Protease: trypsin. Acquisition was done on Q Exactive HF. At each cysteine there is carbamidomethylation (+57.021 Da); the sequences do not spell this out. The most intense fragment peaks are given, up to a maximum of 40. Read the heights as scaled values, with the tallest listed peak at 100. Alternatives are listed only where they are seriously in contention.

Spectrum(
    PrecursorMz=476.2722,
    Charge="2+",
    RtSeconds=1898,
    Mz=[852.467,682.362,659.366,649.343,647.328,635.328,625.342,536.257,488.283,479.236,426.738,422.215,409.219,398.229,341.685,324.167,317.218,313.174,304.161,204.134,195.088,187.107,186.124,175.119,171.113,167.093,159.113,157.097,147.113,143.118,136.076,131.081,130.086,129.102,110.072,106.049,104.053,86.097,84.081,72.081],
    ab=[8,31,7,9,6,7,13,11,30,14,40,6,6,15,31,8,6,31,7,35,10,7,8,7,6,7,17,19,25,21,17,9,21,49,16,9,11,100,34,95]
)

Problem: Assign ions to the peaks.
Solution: 147.113 -> y1, 204.134 -> y2, 317.218 -> y3, 488.283 -> y5, 625.342 -> y6, 313.174 -> y6(2+), 682.362 -> y7, 341.685 -> y7(2+), 398.229 -> y8(2+), 852.467 -> y9, 426.738 -> y9(2+), 157.097 -> b2, 635.328 -> b7, 130.086 -> y1-NH3, 186.124 -> y2-H2O, 187.107 -> y2-NH3, 129.102 -> a2, 143.118 -> int(GL-CO), 167.093 -> int(GH-CO), 171.113 -> int(GL), 195.088 -> int(GH), 422.215 -> int(HGNL), 72.081 -> imm V, 84.081 -> imm K-NH3, 86.097 -> imm L/I, 110.072 -> imm H

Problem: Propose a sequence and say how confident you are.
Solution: VGLGHGNLGK
Match probability: 99%

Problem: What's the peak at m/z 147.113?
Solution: Peak m/z 147.113 -> y1: the last residue (K), charge 1+.

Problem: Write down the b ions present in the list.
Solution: b2 and b7.